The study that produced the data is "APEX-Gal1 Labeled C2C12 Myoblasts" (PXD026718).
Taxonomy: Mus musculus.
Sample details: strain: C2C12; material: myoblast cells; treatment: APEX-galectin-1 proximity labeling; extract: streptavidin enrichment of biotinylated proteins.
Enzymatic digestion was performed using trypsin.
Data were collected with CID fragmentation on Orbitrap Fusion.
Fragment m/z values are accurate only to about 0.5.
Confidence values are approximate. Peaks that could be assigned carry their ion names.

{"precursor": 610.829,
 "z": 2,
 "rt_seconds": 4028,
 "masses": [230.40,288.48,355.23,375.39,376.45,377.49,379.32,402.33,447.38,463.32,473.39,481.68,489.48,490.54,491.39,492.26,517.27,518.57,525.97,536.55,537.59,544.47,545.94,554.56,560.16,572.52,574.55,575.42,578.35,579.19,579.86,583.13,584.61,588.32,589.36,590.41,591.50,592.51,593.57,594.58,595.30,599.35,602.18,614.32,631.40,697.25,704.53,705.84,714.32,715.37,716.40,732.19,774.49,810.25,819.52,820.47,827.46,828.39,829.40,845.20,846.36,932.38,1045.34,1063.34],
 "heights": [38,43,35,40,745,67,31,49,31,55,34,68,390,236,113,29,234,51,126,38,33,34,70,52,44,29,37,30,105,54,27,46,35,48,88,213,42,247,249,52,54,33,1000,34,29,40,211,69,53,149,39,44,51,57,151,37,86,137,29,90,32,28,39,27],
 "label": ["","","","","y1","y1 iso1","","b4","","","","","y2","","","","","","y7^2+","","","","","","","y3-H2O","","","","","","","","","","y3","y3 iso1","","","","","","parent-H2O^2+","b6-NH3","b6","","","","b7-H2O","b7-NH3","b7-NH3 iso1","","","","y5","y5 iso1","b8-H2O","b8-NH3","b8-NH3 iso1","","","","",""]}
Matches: {"LGAC(cam)NDTLK(tmt)": 0.98}
Mods: carbamidomethylation on C4 and a TMT 6/10/11-plex tag on K9
Chemical formula: C48[13C]4H90N13[15N]O17S
Protein: Antithrombin-III (Serpinc1, P32261)
Observed mass: 1219.643 Da